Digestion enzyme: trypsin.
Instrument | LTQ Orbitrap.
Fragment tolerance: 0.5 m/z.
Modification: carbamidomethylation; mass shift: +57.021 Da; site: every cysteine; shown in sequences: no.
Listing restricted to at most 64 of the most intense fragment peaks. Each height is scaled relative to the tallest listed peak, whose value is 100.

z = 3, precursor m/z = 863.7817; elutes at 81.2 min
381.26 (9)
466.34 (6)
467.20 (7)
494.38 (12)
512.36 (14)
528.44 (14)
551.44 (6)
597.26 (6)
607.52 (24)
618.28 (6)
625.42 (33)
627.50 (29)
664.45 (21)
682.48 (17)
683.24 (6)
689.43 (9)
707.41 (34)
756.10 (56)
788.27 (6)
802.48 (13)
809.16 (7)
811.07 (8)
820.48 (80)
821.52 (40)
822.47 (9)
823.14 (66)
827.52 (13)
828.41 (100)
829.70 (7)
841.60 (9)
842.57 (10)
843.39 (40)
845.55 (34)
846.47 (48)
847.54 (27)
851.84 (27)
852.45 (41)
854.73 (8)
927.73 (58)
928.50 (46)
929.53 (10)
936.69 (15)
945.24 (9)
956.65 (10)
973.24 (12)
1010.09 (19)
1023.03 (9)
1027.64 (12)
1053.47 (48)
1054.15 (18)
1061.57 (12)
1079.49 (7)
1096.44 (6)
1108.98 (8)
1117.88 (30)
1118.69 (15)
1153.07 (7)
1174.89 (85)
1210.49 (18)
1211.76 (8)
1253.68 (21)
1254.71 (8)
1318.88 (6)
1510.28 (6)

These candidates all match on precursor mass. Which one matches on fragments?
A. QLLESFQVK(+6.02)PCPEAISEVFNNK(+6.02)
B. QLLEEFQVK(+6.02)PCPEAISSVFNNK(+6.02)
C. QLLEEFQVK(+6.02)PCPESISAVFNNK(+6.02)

Option A, QLLESFQVK(+6.02)PCPEAISEVFNNK(+6.02).

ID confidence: secure, 99%
Peaks accounted for: 381.26 [y3] | 528.44 [y4] | 843.39 [y7] | 956.65 [y8] | 1027.64 [y9] | 1253.68 [y11] | 707.41 [y12 2+] | 756.10 [y13 2+] | 823.14 [y14 2+] | 936.69 [y16 2+] | 1010.09 [y17 2+] | 1053.47 [y18 2+] | 1174.89 [y20 2+] | 846.47 [b7] | 1079.49 [b9] | 618.28 [y11-H2O 2+] | 466.34 [b4-H2O] | 467.20 [b4-NH3] | 828.41 [b7-H2O] | 1061.57 [b9-H2O] | 973.24 [b17-H2O 2+] | 1153.07 [b20-H2O 2+] | 627.50 [y5 or y11 2+] | 847.54 [b7 iso1] | 1254.71 [y11 iso1]